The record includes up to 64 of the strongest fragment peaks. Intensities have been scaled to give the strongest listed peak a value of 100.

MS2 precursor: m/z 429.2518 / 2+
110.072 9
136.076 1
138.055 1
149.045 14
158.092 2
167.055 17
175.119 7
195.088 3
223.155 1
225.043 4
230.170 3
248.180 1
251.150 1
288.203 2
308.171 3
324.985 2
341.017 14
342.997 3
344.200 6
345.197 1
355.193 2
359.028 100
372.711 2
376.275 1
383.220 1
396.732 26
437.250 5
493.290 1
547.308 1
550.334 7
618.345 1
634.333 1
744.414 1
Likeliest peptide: LGHLVYR
Confidence in the match: very high, 99%
Mods: none | Chemical formula: C40H64N12O9 | Mass error: -3.3 ppm | Backbone bonds with an ion: 5 of 6 | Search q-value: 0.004 | Precursor neutral mass: 856.489 Da | Residues whose order the peaks leave open: V5-Y6
Fragment assignments: 110.072 -> H immonium; 136.076 -> Y immonium; 158.092 -> y1-NH3; 175.119 -> y1; 308.171 -> b3; 344.200 -> y5 2+; 372.711 -> y6 2+; 437.250 -> y3; 550.334 -> y4; 744.414 -> y6

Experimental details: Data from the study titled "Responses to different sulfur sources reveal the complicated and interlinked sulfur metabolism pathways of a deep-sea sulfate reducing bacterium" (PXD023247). Derived from Oceanidesulfovibrio marinus. Recorded for this sample: run type: fraction series; strain: CS1; material: cells. Digested with trypsin. Acquisition: HCD on Q Exactive Plus.